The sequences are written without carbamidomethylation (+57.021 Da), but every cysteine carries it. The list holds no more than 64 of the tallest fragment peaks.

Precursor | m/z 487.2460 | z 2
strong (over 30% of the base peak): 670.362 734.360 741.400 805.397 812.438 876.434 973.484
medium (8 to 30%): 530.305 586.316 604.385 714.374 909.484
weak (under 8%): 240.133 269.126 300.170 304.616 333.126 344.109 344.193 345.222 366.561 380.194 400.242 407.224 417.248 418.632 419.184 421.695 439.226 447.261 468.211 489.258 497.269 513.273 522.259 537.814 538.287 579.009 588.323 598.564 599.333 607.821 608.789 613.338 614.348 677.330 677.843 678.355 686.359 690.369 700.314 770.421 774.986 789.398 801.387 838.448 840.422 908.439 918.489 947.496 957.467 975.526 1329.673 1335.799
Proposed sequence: PAAGM[+15.9949]NAAVR
ID confidence: 99%
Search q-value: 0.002
Measured neutral mass: 972.477 Da
Specificity: one end was not made by the enzyme
Stretches of unproven order: N6-A7, V9-R10
Marked peaks: 973.484 = prec | 805.397 = y8 | 812.438 = y9-64 | 741.400 = y8-64 | 876.434 = y9 | 734.360 = y7 | 670.362 = y7-64 | 530.305 = y5 | 380.194 = b5-64 | 677.330 = y6 | 240.133 = b3 | 513.273 = y5-17 | 700.314 = b8 | 613.338 = y6-64 | 345.222 = y3

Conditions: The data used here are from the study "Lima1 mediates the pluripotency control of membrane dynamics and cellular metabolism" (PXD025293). The sample was obtained from Mus musculus. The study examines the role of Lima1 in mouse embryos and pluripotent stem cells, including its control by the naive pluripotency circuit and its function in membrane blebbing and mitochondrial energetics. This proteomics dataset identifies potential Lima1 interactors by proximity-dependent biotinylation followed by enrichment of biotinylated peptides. Sample conditions: treatment: proximity-dependent biotinylation of Lima1 interactors; extract: anti-biotin antibody enrichment of biotinylated peptides. For digestion, trypsin was used. Measurements were performed with timsTOF Pro as the instrument. Fragment m/z values are singly charged equivalents where a charge could be assigned, and as recorded otherwise.